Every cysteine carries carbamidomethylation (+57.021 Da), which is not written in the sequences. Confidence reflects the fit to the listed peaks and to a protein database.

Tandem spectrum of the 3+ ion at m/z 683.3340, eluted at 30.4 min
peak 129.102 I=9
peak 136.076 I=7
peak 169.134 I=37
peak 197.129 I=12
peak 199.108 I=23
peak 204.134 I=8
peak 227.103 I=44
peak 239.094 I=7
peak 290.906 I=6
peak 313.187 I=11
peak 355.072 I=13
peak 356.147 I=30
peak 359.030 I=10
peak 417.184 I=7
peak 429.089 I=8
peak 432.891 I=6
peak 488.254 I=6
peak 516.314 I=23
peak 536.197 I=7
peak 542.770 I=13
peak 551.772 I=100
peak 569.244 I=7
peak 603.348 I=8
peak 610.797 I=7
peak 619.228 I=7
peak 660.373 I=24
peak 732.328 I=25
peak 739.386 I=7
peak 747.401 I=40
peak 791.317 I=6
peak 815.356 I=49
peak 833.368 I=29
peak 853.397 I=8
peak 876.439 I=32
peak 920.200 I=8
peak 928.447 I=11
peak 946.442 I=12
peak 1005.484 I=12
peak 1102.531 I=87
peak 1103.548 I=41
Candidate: PVYQEDTIPEESGSPSKGK (prob. 99%)
Chemical formula: C88H138N22O34; Calculated monoisotopic mass: 2046.9746 Da; Matched intensity: 82%; Bond coverage: 12 of 18; Observed mass: 2046.980 Da
Fragment assignments: 204.134 = y2; 516.314 = y5; 603.348 = y6; 660.373 = y7; 747.401 = y8; 876.439 = y9; 1005.484 = y10; 1102.531 = y11; 551.772 = y11++; 197.129 = b2; 488.254 = b4; 732.328 = b6; 833.368 = b7; 946.442 = b8; 129.102 = y1-H2O; 542.770 = y11-H2O++; 815.356 = b7-H2O; 928.447 = b8-H2O; 169.134 = a2; 199.108 = internal PE-CO; 227.103 = internal PE; 313.187 = internal PSK; 356.147 = internal PEE; 536.197 = internal YQED; 136.076 = immonium Y

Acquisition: This one is from Homo sapiens. Protease for the digest: trypsin. The fragmentation method was HCD.